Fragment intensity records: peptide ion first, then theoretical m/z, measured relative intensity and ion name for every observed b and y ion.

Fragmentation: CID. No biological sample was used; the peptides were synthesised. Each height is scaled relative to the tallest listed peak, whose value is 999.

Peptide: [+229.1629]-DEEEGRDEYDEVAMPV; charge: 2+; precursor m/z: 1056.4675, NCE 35
883.881,"999" b13++
949.402,"929" b14++
734.307,"300" b10++
848.363,"300" b12++
798.829,"180" b11++
997.928,"140" b15++
1897.796,"70" b14
1467.607,"50" b10
732.325,"40" b4
1766.755,"40" b13
1767.738,"40" y15
945.448,"30" b6
1060.474,"30" b7
345.197,"20" b1
595.262,"20" b8++
603.282,"20" b3
789.346,"20" b5
1380.610,"20" y12
1695.718,"20" b12
474.240,"10" b2
819.851,"10" y14++
1189.517,"10" b8
1509.653,"10" y13
1596.650,"10" b11

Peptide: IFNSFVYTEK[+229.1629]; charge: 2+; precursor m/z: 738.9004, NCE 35
769.429,"999" y4
868.498,"639" y5
708.372,"559" b6
376.276,"480" y1
606.366,"450" y3
505.318,"300" y2
609.303,"240" b5
1102.598,"180" y7
1101.525,"170" b9
1015.566,"130" y6
608.824,"120" y8++
871.435,"110" b7
375.203,"70" b3
682.358,"60" y9++
972.483,"50" b8
462.235,"40" b4
1216.641,"40" y8
261.160,"20" b2
551.803,"20" y7++
434.753,"10" y5++

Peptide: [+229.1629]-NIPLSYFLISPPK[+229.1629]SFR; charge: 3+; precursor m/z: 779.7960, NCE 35
941.045,"999" y14++
1047.615,"821" y7
960.583,"799" y6
917.529,"488" b6
754.466,"422" b5
457.297,"377" b2
1064.598,"333" b7
480.795,"311" y6++
1160.699,"311" y8
344.213,"266" b1
524.311,"244" y7++
1177.682,"244" b8
637.395,"200" y9++
997.587,"200" y15++
667.434,"178" b4
1082.135,"178" b15++
580.853,"155" y8++
710.929,"155" y10++
766.477,"155" y4
863.530,"133" y5
1273.783,"111" y9
1290.766,"89" b9
835.977,"67" y12++
1377.798,"67" b10
432.269,"44" y5++
554.350,"44" b3
792.461,"44" y11++
892.519,"44" y13++
965.084,"44" b13++
1420.851,"44" y10
409.219,"22" y3
1008.600,"22" b14++

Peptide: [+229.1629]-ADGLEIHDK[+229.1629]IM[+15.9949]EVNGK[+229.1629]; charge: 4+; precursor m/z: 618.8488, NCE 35
586.340,"999" b4
547.340,"828" y3
715.382,"771" b5
518.289,"657" y7++
642.685,"657" b13+++
479.942,"514" b9+++
680.699,"514" b14+++
754.431,"514" y9++
566.648,"457" b11+++
609.662,"428" b12+++
828.466,"428" b6
548.976,"400" y10+++
433.297,"371" y2
540.780,"371" b8++
696.918,"257" y8++
849.468,"257" b11++
376.276,"228" y1
646.409,"228" y4
775.451,"228" y5
483.266,"171" b7++
822.961,"171" y10++
416.234,"143" b2
473.256,"114" b3
686.387,"114" y14+++
699.707,"114" b15+++
719.409,"86" b9++
913.990,"86" b12++
922.487,"86" y6
1080.552,"86" b8
667.380,"57" y13+++
879.503,"57" y11++
963.524,"57" b13++
1035.571,"57" y7
461.747,"29" y6++
503.290,"29" y9+++
724.729,"29" y15+++

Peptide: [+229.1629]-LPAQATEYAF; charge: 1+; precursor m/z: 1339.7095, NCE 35
1174.631,"999" b9
1103.593,"939" b8
940.530,"699" b7
997.463,"280" y9
710.440,"180" b5
639.403,"170" b4
811.488,"170" b6
511.344,"60" b3
829.373,"10" y7

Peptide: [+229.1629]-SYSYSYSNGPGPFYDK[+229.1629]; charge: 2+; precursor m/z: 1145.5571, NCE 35
1109.583,"999" y8
1052.561,"949" y7
1238.553,"729" b9
1181.531,"699" b8
376.276,"639" y1
1914.838,"559" b15
1067.488,"549" b7
898.487,"470" y5
980.456,"440" b6
817.393,"430" b5
1310.658,"420" y10
730.361,"370" b4
567.298,"310" b3
1223.626,"310" y9
1473.721,"270" y11
1560.753,"270" y12
654.366,"240" y3
955.509,"230" y6
1392.627,"210" b11
491.303,"190" y2
480.266,"160" b2
1810.849,"150" y14
1636.748,"120" b13
1799.811,"100" b14
1723.817,"90" y13
655.833,"50" y10++
1973.912,"50" y15
1335.605,"40" b10
801.434,"30" y4
862.412,"20" y13++
905.928,"20" y14++
737.364,"10" y11++

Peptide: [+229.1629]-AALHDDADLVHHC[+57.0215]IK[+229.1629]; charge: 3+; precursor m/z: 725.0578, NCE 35
649.390,"999" y3
519.756,"974" b8++
786.449,"885" y4
576.298,"619" b9++
462.258,"569" y5++
661.366,"519" y9++
694.362,"480" b11++
1038.505,"455" b8
1250.658,"455" b10
376.276,"443" y1
568.334,"417" y7++
393.728,"405" y4++
489.360,"341" y2
923.508,"341" y5
852.441,"291" b6
737.414,"228" b5
625.847,"215" y8++
762.891,"177" b12++
842.907,"164" b13++
844.922,"164" y12++
1151.589,"164" b9
899.449,"152" b14++
718.880,"126" y10++
776.393,"126" y11++
901.464,"114" y13++
485.328,"101" b3
511.792,"101" y6++
372.244,"89" b2
1387.717,"89" b11
622.387,"76" b4
936.983,"76" y14++
426.724,"63" b6++
301.207,"51" b1
1022.577,"38" y6
325.199,"25" y3++
369.211,"25" b5++
1135.661,"13" y7
1436.752,"13" y10